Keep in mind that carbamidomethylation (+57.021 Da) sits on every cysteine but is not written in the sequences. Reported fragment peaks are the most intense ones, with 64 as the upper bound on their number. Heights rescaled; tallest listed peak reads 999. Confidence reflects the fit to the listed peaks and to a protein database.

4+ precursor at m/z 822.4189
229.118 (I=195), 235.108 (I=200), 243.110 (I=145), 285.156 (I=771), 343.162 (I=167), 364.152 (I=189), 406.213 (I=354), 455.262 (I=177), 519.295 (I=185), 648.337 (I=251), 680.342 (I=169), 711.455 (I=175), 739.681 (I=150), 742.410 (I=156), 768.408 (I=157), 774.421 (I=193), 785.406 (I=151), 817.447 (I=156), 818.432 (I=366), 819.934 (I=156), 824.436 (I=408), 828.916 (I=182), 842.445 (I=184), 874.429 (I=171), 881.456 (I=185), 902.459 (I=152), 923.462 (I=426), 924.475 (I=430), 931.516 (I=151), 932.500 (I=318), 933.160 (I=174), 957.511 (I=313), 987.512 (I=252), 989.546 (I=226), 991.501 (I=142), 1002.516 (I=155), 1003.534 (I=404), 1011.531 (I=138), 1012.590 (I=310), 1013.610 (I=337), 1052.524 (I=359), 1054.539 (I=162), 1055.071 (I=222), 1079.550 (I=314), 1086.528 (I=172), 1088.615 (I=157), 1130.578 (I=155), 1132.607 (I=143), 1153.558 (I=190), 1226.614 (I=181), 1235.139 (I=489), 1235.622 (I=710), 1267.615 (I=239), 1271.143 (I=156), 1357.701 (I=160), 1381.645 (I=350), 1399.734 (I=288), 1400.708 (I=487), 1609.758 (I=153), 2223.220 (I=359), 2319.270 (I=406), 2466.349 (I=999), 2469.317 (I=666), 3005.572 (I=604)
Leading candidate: GINVEAYAPLTHGNKLQVNNTEFQEIMQK
Probability correct: 0.90
Mods: none; Molecular formula: C144H228N40O46S; Theoretical neutral mass: 3285.6452 Da; Precursor mass error: +0.4 ppm; Matched intensity: 28%; Backbone bonds with an ion: 11 of 28; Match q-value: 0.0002; Protein: 2-dehydropantolactone reductase (CAALFM_C306860CA, Q5ADM5); Location: 188-216; Measured neutral mass: 3285.646 Da; Stretches of unproven order: G1-N3, V4-A8, P9-T11, H12-V18, F23-Q24, M27-K29
Assignments:
285.156,b3
343.162,NVE internal
364.152,EAY internal
406.213,y3
455.262,LQVN internal
519.295,y4
648.337,y5
923.462,y7
1002.516,y17-NH3 2+
1011.531,b10-NH3
1052.524,y8
1079.550,y18 2+
1153.558,y9
1226.614,y21-NH3 2+
1235.139,y21 2+
1267.615,y10
1381.645,y11

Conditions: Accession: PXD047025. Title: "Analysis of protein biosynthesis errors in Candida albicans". The sample under study is from Candida albicans. Sample details: strain: T0; genotype: wild type; material: cells; medium: YPD; time: exponential phase (OD 1.0-1.5). Enzyme used for proteolysis: trypsin. Analysis was carried out on Q Exactive.